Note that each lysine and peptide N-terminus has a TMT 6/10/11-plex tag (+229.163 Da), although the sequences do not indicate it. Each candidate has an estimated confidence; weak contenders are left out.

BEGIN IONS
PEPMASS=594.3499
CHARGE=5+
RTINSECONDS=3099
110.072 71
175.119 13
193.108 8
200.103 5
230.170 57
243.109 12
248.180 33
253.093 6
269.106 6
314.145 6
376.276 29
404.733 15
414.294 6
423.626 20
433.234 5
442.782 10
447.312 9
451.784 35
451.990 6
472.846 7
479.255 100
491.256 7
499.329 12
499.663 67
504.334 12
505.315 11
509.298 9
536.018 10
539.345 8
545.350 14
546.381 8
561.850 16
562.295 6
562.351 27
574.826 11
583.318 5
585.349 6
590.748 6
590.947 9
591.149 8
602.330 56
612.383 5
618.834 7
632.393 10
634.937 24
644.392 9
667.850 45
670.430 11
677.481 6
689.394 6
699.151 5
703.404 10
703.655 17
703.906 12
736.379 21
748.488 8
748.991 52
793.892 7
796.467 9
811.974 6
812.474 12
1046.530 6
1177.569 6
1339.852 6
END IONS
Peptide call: KKPLNIDHMGEDQLREK
Reliability: 0.99
Mods: only the fixed ones; Molecular formula: C119[13C]16H227N31[15N]4O36S; Monoisotopic mass: 2966.7147 Da; Mass error: -0.5 ppm; Matched intensity: 56%; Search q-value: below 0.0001; Protein: Troponin T, slow skeletal muscle (TNNT1, A0A5F5PEL3); Position in protein: 181-197; Organism: Equus caballus
Peak labels:
| m/z | ion |
|---|---|
| 110.072 | imm H |
| 230.170 | intact tag |
| 253.093 | internal DH |
| 269.106 | internal HM |
| 376.276 | y1 |
| 423.626 | b5 3+ |
| 442.782 | y5-H2O 2+ |
| 451.784 | y5 2+ |
| 472.846 | b2 2+ |
| 491.256 | y10 3+ |
| 499.663 | b7 3+ |
| 505.315 | y2 |
| 509.298 | y6 2+ |
| 545.350 | b8 3+ |
| 590.748 | precursor-H2O 5+ |
| 590.947 | precursor-NH3 5+ |
| 591.149 | precursor-NH3 5+ M+1 |
| 602.330 | y8 2+ |
| 634.937 | b5 2+ |
| 644.392 | y3-NH3 |
| 667.850 | y9 2+ |
| 689.394 | b12 3+ |
| 736.379 | y10 2+ |
| 748.991 | b7 2+ |
| 793.892 | y11 2+ |

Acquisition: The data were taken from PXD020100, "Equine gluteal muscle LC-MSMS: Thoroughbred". Sample species: Equus caballus. Peptides were generated by digestion with trypsin. Spectra from Q Exactive HF.